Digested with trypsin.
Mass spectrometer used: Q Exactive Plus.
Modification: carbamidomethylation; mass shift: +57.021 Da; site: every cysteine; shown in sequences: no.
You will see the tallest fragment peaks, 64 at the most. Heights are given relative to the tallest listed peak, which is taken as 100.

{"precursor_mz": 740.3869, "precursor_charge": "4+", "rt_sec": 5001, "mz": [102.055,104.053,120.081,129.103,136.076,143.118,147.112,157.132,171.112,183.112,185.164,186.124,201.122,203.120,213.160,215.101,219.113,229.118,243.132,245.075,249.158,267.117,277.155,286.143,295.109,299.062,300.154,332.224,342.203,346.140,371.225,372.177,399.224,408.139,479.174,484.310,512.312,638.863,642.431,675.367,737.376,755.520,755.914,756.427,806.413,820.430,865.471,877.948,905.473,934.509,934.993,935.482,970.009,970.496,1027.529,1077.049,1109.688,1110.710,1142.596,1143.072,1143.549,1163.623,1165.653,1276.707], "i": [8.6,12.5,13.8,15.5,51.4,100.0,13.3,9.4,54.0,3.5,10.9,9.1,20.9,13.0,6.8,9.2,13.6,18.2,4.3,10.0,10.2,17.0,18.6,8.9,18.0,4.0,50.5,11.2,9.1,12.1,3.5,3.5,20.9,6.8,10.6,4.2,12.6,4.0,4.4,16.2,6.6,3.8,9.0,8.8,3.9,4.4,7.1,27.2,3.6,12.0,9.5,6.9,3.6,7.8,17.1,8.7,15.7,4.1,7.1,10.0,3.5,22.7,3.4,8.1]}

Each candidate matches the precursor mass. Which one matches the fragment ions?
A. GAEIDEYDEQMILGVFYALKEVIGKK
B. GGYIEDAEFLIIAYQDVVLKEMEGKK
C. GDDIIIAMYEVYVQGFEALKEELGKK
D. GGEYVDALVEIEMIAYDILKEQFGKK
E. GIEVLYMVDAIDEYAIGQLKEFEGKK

E, which is GIEVLYMVDAIDEYAIGQLKEFEGKK. b and y ions matched: 3 for A, 2 for B, 2 for C, 5 for D and 22 for E.

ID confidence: very high, 99%
Peak assignments: 102.055 = immonium E | 104.053 = immonium M | 120.081 = immonium F | 129.103 = y1-H2O+ | 136.076 = immonium Y | 143.118 = a2+ | 147.112 = y1+ | 171.112 = b2+ | 185.164 = internal VL-CO | 186.124 = internal GK | 201.122 = internal EV-CO | 213.160 = internal VL | 215.101 = internal VD | 229.118 = internal EV | 243.132 = internal IE | 245.075 = internal DE | 249.158 = internal LY-CO | 267.117 = internal YM-CO | 277.155 = internal LY | 295.109 = internal YM | 300.154 = b3+ | 332.224 = y3+ | 342.203 = internal IEV | 346.140 = internal MVD | 371.225 = a4+ | 399.224 = b4+ | 408.139 = internal DEY | 479.174 = internal DEYA | 484.310 = a5+ | 512.312 = b5+ | 638.863 = y11++ | 675.367 = b6+ | 737.376 = y6+ | 755.914 = y13++ | 806.413 = b7+ | 820.430 = y14++ | 865.471 = y7+ | 877.948 = y15++ | 905.473 = b8+ | 934.509 = y16++ | 970.009 = y17++ | 1027.529 = y18++ | 1077.049 = y19++ | 1142.596 = y20++ | 1163.623 = y10+ | 1276.707 = y11+